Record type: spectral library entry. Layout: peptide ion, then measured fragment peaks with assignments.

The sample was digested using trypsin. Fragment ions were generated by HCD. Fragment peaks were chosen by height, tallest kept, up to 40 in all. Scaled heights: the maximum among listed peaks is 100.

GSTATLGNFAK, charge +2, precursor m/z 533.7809
pk 74.061 86 [imm(T)]
pk 84.045 23
pk 84.081 22 [imm(K-NH3)]
pk 86.097 32 [imm(L/I)]
pk 99.056 32
pk 104.053 30
pk 117.066 14 [a2]
pk 120.081 23 [imm(F)]
pk 126.055 21
pk 127.087 14
pk 129.102 30 [y1-H2O]
pk 130.086 29 [y1-NH3]
pk 145.097 31 [TA-CO internal]
pk 147.113 46 [y1]
pk 154.050 21
pk 171.076 30 [ST-H2O internal]
pk 173.092 33 [TA internal]
pk 187.144 14 [TL-CO internal]
pk 189.087 85 [ST internal]
pk 210.087 47
pk 215.139 13 [TL internal]
pk 217.082 100
pk 217.137 18
pk 218.150 34 [y2]
pk 228.098 84 [b3-H2O]
pk 253.129 14
pk 276.157 14
pk 299.136 26 [b4-H2O]
pk 319.142 25 [GNF internal]
pk 331.144 18
pk 365.218 28 [y3]
pk 431.225 20
pk 452.748 38 [y9-H2O++]
pk 536.283 97 [y5]
pk 606.290 48
pk 649.368 54 [y6]
pk 719.376 25
pk 750.414 69 [y7]
pk 821.452 35 [y8]
pk 850.413 30
Probability: 99%

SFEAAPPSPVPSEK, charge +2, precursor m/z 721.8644
pk 104.167 6
pk 110.072 11
pk 120.081 24 [imm(F)]
pk 129.103 10 [y1-H2O]
pk 130.087 7 [y1-NH3]
pk 136.076 14
pk 147.113 8 [y1]
pk 173.128 6
pk 175.119 9
pk 185.092 7 [PS internal]
pk 185.165 9
pk 189.087 6 [SE-CO internal]
pk 201.087 11 [EA internal]
pk 207.113 53 [a2]
pk 217.082 17 [SE internal]
pk 217.135 14
pk 235.108 35 [b2]
pk 245.129 13
pk 277.119 7 [FE internal]
pk 282.145 6 [PPS internal]
pk 316.150 12
pk 348.157 8 [FEA internal]
pk 364.151 20 [b3]
pk 390.168 5
pk 417.176 5 [b4-H2O]
pk 435.188 17 [b4]
pk 450.272 10
pk 460.242 34 [y4]
pk 469.255 18 [y9++]
pk 475.252 18
pk 478.272 15
pk 506.226 6 [b5]
pk 656.367 10 [y6]
pk 743.392 6 [y7]
pk 809.398 6
pk 840.448 13 [y8]
pk 913.376 6
pk 937.500 100 [y9]
pk 1008.547 9 [y10]
pk 1079.561 5
Probability: 99%

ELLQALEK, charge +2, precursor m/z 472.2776
pk 70.066 4
pk 72.082 11
pk 74.061 2
pk 84.045 9 [imm(E-H2O)]
pk 84.081 5 [imm(K-NH3)]
pk 86.097 100 [imm(L/I)]
pk 101.071 10 [imm(Q)]
pk 102.056 9 [a1]
pk 120.081 4
pk 129.102 7 [y1-H2O]
pk 130.086 5 [y1-NH3]
pk 131.118 3
pk 147.113 12 [y1]
pk 175.119 5
pk 185.129 3 [AL internal]
pk 187.144 19
pk 197.129 18
pk 199.181 4
pk 215.139 39 [a2]
pk 225.123 6 [b2-H2O]
pk 242.150 8 [LQ internal]
pk 243.134 13 [b2]
pk 258.145 9 [y2-H2O]
pk 274.188 8
pk 276.155 9 [y2]
pk 313.187 7 [LQA internal]
pk 338.207 4 [b3-H2O]
pk 389.241 7 [y3]
pk 417.247 3
pk 460.277 16 [y4]
pk 464.228 6
pk 559.317 2
pk 570.327 4 [y5-H2O]
pk 571.309 12 [y5-NH3]
pk 588.336 9 [y5]
pk 589.298 4
pk 666.383 3
pk 701.419 12 [y6]
pk 702.380 8
pk 729.426 9
Probability: 99%

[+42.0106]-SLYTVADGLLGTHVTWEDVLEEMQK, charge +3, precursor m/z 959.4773
pk 225.124 49 [b2-H2O]
pk 243.135 36 [b2]
pk 247.108 15
pk 257.162 9 [y2-H2O]
pk 258.145 23 [y2-NH3]
pk 275.171 23 [y2]
pk 360.193 31
pk 378.204 23 [a3]
pk 406.201 44 [b3]
pk 473.529 11
pk 476.572 11
pk 478.008 11
pk 489.234 100 [b4-H2O]
pk 507.246 24 [b4]
pk 535.254 21 [y4]
pk 557.299 11
pk 588.301 36 [b5-H2O]
pk 601.230 11
pk 664.304 28 [y5]
pk 677.352 12 [b6]
pk 777.386 31 [y6]
pk 864.456 26
pk 983.487 13
pk 991.482 31 [y8]
pk 1043.521 28
pk 1101.029 20
pk 1136.050 43 [y20++]
pk 1136.571 49
pk 1186.073 15
pk 1236.113 20 [b22++]
pk 1306.616 16 [y10]
pk 1407.650 30 [y11]
pk 1408.649 34 [y11 isotope]
pk 1506.707 15 [y12]
pk 1507.714 21 [y12 isotope]
pk 1644.791 20
pk 1645.765 16
pk 2712.101 16
Probability: 99%

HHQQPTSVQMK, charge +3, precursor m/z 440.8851
pk 101.072 83 [imm(Q)]
pk 104.053 17 [imm(M)]
pk 110.072 73 [imm(H)]
pk 120.081 17
pk 129.066 13
pk 129.102 48 [y1-H2O]
pk 130.087 46 [y1-NH3]
pk 146.580 12
pk 147.113 79 [y1]
pk 159.113 13
pk 171.113 18
pk 181.097 12
pk 187.144 10
pk 202.095 35 [b3++]
pk 210.609 75
pk 247.130 9 [a2]
pk 252.128 34
pk 257.612 15 [b4-NH3++]
pk 258.098 32
pk 266.125 33 [b4++]
pk 267.116 49
pk 275.125 100 [b2]
pk 278.154 27 [y2]
pk 283.627 23
pk 292.140 21
pk 310.176 30
pk 315.166 18 [SVQ internal]
pk 385.173 58 [b3-H2O]
pk 388.201 17 [y3-H2O]
pk 389.185 27 [y3-NH3]
pk 395.711 15 [y7++]
pk 403.185 20 [b3]
pk 406.212 23 [y3]
pk 420.210 12
pk 422.177 16
pk 505.285 11 [y4]
pk 531.243 38 [b4]
pk 592.313 46 [y5]
pk 693.360 29 [y6]
pk 790.413 28 [y7]
Probability: 90%

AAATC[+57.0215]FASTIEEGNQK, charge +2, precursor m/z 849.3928
pk 120.081 26 [imm(F)]
pk 129.102 35 [y1-H2O]
pk 130.087 33 [y1-NH3]
pk 133.043 26 [imm(C(cam))]
pk 143.082 48 [b2]
pk 147.113 71 [y1]
pk 169.097 18
pk 175.119 35
pk 214.119 35 [b3]
pk 251.103 31
pk 258.144 19 [y2-NH3]
pk 262.086 38 [TC[+57.0215] internal]
pk 262.139 100
pk 280.112 25
pk 315.111 18
pk 315.166 20 [b4]
pk 318.146 22
pk 326.172 24
pk 372.179 18 [IEE internal]
pk 379.144 34 [C[+57.0215]FA internal]
pk 409.156 22 [TC[+57.0215]F internal]
pk 413.134 94
pk 446.238 52 [y4]
pk 575.280 47 [y5]
pk 625.254 21
pk 697.237 61
pk 704.323 54 [y6]
pk 817.405 34 [y7]
pk 840.884 32 [prec-NH3++]
pk 841.387 58 [prec-NH3++ isotope]
pk 842.408 21
pk 909.408 21
pk 918.448 35 [y8]
pk 946.225 18
pk 1002.552 78
pk 1005.485 94 [y9]
pk 1029.401 17
pk 1076.524 93 [y10]
pk 1223.600 66 [y11]
pk 1383.635 37 [y12]
Probability: 99%